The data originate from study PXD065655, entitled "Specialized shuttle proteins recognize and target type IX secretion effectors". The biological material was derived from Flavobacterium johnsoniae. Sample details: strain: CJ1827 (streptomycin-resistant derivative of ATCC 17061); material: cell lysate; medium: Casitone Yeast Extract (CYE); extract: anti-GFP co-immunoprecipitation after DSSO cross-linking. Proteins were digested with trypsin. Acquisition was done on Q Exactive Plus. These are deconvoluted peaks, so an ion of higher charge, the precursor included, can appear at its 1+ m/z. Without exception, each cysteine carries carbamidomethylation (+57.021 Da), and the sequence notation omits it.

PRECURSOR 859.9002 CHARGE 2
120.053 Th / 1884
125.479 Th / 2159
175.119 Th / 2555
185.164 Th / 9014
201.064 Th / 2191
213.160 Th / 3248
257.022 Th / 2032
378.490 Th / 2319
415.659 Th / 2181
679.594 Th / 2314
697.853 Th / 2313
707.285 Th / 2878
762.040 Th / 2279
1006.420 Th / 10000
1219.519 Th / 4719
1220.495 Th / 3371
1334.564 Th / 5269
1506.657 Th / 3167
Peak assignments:
m/z 175.119: y1
m/z 185.164: a2
m/z 213.160: b2
m/z 707.285: y6
m/z 1006.420: y9
m/z 1219.519: y12
m/z 1334.564: y13
m/z 1506.657: y15
Rank 1: IVTAN(+0.98)GGVNNANTSDDR 0.30
Precursor neutral mass: 1717.786 Da